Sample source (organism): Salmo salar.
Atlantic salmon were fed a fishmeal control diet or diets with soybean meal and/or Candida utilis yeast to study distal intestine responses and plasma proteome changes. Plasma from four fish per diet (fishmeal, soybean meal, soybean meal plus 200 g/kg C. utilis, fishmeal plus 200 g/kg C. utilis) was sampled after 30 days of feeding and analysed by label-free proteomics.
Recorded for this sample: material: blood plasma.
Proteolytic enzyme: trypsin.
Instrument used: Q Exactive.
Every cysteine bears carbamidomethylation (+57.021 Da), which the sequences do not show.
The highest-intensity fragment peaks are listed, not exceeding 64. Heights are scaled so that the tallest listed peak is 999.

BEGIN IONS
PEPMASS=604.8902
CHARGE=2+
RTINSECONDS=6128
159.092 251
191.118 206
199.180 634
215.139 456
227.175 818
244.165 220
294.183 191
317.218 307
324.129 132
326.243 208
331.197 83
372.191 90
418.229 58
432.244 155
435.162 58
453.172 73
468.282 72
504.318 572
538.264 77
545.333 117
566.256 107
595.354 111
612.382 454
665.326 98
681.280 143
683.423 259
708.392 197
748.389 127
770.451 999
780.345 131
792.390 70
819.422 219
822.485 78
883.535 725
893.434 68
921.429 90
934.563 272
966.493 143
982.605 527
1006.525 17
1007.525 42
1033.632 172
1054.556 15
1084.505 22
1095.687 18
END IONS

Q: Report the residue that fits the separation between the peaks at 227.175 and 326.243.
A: Gap of 99.068 observed, consistent with residue mass 99.068 for valine (V).

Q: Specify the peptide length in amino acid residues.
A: The peptide is 11 residues long.

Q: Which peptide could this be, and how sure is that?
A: {"LLVLSAPNLLR": 0.99}

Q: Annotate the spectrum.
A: {"612.38": "y5", "683.42": "y6", "770.45": "y7", "883.54": "y8", "982.61": "y9", "1095.69": "y10", "227.18": "b2", "326.24": "b3", "595.35": "y5-17", "199.18": "a2"}

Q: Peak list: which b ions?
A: b2 and b3.

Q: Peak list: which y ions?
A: y5, y6, y7, y8, y9 and y10.

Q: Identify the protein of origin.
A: Complement C3 (LOC106595495, A0A1S3QRL5), residues 27 to 37 (not unique: other genes encoding it, 3).

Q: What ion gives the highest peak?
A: The ion y7 gives the peak at m/z 770.451; it corresponds to the last 7 residues (SAPNLLR), charge 1+.